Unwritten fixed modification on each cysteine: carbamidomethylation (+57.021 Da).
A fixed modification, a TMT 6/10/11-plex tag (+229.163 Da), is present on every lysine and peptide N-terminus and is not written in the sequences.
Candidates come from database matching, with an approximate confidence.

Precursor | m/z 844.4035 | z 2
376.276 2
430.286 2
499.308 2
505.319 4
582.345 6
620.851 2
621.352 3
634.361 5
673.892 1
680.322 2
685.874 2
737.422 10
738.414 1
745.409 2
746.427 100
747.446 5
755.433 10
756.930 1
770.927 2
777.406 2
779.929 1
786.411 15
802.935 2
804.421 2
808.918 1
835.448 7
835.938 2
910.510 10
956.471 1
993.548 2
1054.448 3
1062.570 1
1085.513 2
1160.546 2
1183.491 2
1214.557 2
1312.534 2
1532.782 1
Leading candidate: SLS[Phospho]T[Phospho]YLEEK
Match probability: 98%
Other possibilities: none
Modifications: phosphorylation on S3 and phosphorylation on T4
Precursor error: +0.0 ppm
Matched intensity: 21%
Bonds covered: 6 of 8
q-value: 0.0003
Protein: VPS13 domain-containing protein, putative (PF3D7_1346400, C0H5H6)
Position in protein: 1409-1417
Neutral mass: 1686.792 Da
Peaks accounted for:
ion	m/z
y1	376.276
y2	505.319
y3	634.361
y4	747.446
y5	910.510
b2	430.286
b6	1054.448
b7	1183.491
b8	1312.534
y6-H3PO4	993.548
y7-H3PO4	1160.546
b3-H3PO4	499.308
b4-H3PO4	680.322
b6-H3PO4	956.471
b7-H3PO4	1085.513
b8-H3PO4	1214.557

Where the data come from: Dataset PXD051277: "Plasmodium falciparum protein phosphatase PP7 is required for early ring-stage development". The analysed material came from Plasmodium falciparum 3D7. Recorded for this sample: strain: 3D7 DiCre PP7-HA:loxP; material: schizonts (saponin-lysed parasite pellet); medium: RPMI 1640 with Albumax II in human erythrocytes; extract: SMOAC phosphopeptide enrichment, basic reversed-phase fractionation; tmt channels: vehicle (DMSO) vs rapamycin-induced PP7 disruption, 5 each; fraction: fraction 4. enzyme=trypsin. The measurements used Orbitrap Eclipse as the mass spectrometer and CID for fragmentation.